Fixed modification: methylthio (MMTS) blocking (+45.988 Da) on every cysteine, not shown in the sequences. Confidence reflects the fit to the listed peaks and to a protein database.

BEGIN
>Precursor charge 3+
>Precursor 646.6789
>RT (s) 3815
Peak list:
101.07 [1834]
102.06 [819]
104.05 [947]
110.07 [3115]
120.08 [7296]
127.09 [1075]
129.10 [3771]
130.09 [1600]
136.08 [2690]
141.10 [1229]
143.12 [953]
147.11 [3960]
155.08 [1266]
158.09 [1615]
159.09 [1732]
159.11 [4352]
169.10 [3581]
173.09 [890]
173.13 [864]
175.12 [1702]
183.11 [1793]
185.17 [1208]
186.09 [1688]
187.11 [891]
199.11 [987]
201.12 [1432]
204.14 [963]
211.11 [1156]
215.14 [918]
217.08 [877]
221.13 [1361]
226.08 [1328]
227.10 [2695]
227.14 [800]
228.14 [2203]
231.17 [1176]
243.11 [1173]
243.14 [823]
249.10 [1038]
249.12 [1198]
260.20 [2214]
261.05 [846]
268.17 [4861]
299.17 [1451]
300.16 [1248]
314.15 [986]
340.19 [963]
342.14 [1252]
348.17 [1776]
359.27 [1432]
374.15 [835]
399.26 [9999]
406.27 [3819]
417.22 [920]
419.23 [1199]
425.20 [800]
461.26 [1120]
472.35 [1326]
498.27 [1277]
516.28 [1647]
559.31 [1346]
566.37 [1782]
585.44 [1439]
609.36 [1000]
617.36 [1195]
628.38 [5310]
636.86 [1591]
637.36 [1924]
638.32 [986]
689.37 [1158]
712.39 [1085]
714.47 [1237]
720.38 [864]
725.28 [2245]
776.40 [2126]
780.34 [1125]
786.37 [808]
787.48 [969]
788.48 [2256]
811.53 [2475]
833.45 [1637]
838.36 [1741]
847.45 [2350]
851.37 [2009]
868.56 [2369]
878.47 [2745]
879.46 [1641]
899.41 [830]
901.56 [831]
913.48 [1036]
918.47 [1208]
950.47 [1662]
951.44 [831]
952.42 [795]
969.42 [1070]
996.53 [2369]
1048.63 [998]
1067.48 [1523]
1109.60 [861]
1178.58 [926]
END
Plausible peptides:
  LNTWHMDATGPELIVLK, probability 0.99
Modified residues: none
Molecular formula: C88H140N22O25S
Calculated monoisotopic mass: 1937.0081 Da
Mass error: +3.5 ppm
Matched intensity: 23%
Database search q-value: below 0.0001
From protein: Vacuole localized DSC protein 1 (VLD1, P40570)
Residues: 200-216
Taxon: Saccharomyces cerevisiae
Observed mass: 1937.015 Da
Residues whose order the peaks leave open: L1-N2, T3-W4, H5-A8, P11-E12
Fragment ions:
ion	m/z
imm(E)	102.06
imm(M)	104.05
imm(H)	110.07
y1-18	129.10
y1-17	130.09
y1	147.11
imm(W)	159.09
b2-17	211.11
b2	228.14
y2	260.20
PEL internal	340.19
y3	359.27
y7^2	406.27
y4	472.35
y5	585.44
y13^2	712.39
y7	811.53
y15-17^2	847.45
y8	868.56
b8	969.42

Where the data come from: The sample material stems from Saccharomyces cerevisiae. Sample details: material: mitochondria; method: Orbitrap Exploris 480, DDA positive mode. Digestion: trypsin.